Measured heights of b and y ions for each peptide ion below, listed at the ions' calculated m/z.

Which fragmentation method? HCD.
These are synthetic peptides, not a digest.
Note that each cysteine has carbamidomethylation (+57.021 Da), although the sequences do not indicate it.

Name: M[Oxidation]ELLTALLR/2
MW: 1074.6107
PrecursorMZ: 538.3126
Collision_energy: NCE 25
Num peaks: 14
175.119 8 y1
277.085 72 b2
288.203 11 y2
390.169 88 b3
401.287 12 y3
472.324 28 y4
503.253 19 b4
573.372 91 y5
604.301 4 b5
675.338 3 b6
686.456 100 y6
788.422 2 b7
799.540 68 y7
928.583 10 y8

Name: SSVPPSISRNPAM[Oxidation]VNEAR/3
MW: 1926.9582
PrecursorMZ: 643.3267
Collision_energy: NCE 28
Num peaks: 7
175.071 3 b2
246.156 9 y2
630.809 6 y11++
687.351 3 y12++
730.867 9 y13++
779.394 54 y14++
827.920 100 y15++

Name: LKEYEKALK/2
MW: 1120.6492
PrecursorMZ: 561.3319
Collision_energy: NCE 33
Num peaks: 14
147.113 75 y1
242.186 70 b2
260.197 23 y2
331.234 28 y3
371.229 36 b3
459.329 31 y4
488.279 4 b8++
504.790 25 y8++
588.372 17 y5
751.435 49 y6
862.467 28 b7
880.477 100 y7
975.551 5 b8
1008.572 5 y8

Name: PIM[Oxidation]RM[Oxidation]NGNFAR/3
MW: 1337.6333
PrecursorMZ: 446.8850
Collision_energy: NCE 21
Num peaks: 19
175.119 3 y1
211.144 13 b2
246.156 2 y2
257.644 2 b4++
331.162 2 b5++
358.180 3 b3
388.183 5 b6++
393.224 7 y3
416.694 3 b7++
473.715 5 b8++
491.238 9 y8++
507.267 7 y4
547.250 3 b9++
564.289 7 y5
564.755 100 y9++
582.768 1 b10++
621.298 57 y10++
661.316 1 b5
678.332 2 y6

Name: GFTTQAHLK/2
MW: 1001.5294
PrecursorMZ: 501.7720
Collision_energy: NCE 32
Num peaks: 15
147.113 23 y1
205.097 63 b2
260.197 24 y2
298.679 3 y5++
306.145 19 b3
349.203 13 y6++
397.256 31 y3
399.727 35 y7++
468.293 39 y4
473.261 6 y8++
596.352 42 y5
697.399 76 y6
743.347 4 b7
798.447 100 y7
856.431 3 b8

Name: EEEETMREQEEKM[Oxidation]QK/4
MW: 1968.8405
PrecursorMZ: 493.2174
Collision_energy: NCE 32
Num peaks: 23
147.113 18 y1
259.092 21 b2
275.171 3 y2
275.655 7 y4++
340.176 20 y5++
407.868 11 y9+++
422.207 18 y3
451.548 21 y10+++
468.726 5 y7++
485.231 100 y11+++
528.245 48 y12+++
533.248 5 y8++
550.302 15 y4
571.259 39 y13+++
611.298 18 y9++
614.273 5 y14+++
676.818 23 y10++
679.344 13 y5
727.342 44 y11++
774.828 7 b12++
791.864 10 y12++
808.387 10 y6
905.367 3 b7

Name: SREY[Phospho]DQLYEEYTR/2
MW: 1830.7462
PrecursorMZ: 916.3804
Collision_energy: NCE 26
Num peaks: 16
175.119 14 y1
244.140 6 b2
276.167 10 y2
439.230 18 y3
568.273 32 y4
697.315 19 y5
731.240 100 b5
859.298 7 b6
860.378 29 y6
972.382 22 b7
973.463 6 y7
1101.521 75 y8
1135.446 15 b8
1264.488 25 b9
1393.531 13 b10
1459.578 6 y10

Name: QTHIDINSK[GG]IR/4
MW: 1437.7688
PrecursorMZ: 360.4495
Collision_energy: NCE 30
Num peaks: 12
175.119 40 y1
288.203 100 y2
298.145 3 b5++
309.190 7 y4++
367.172 5 b3
480.257 2 b4
530.341 13 y3
595.283 12 b5
617.373 28 y4
708.367 4 b6
731.416 8 y5
909.442 1 b8

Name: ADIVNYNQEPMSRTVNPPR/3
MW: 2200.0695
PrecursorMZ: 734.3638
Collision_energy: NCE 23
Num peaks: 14
187.071 1 b2
300.155 32 b3
399.224 14 b4
483.267 1 y4
513.267 5 b5
577.809 18 y10++
642.330 12 y11++
676.330 6 b6
706.359 13 y12++
763.381 45 y13++
844.912 39 y14++
901.934 100 y15++
951.468 40 y16++
1008.010 5 y17++

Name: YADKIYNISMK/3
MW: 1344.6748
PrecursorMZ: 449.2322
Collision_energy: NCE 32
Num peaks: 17
147.113 55 y1
235.108 20 b2
239.638 1 y4++
278.153 34 y2
350.135 6 b3
365.185 87 y3
434.714 2 b7++
478.269 26 y4
498.781 37 y8++
556.294 21 y9++
591.314 19 b5
591.813 35 y10++
592.312 59 y5
754.377 5 b6
755.376 100 y6
868.460 62 y7
996.555 6 y8

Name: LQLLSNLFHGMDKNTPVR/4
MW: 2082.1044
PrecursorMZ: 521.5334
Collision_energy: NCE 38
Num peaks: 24
175.119 35 y1
186.124 3 y3++
242.150 85 b2
274.187 5 y2
355.234 13 b3
371.240 59 y3
415.230 2 y7++
472.288 29 y4
480.750 2 y8++
509.261 16 y9++
577.790 77 y10++
586.331 35 y5
651.325 28 y11++
707.867 12 y12++
714.426 53 y6
764.888 11 y13++
808.404 50 y14++
829.453 22 y7
856.943 2 b15++
864.946 13 y15++
960.493 13 y8
1017.515 100 y9
1154.573 46 y10
1301.642 13 y11

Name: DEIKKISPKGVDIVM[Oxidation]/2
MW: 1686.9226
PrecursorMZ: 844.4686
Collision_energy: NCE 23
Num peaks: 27
166.053 9 y1
245.077 5 b2
265.122 14 y2
358.161 5 b3
378.206 8 y3
486.256 2 b4
493.233 5 y4
598.356 3 b11++
614.351 10 b5
649.323 4 y6
655.869 6 b12++
665.892 11 y12++
712.411 22 b13++
722.434 17 y13++
727.435 21 b6
761.946 100 b14++
786.955 11 y14++
814.467 12 b7
874.470 14 y8
961.502 19 y9
1039.615 4 b9
1074.586 15 y10
1195.704 4 b11
1202.681 8 y11
1310.731 5 b12
1423.816 5 b13
1522.884 2 b14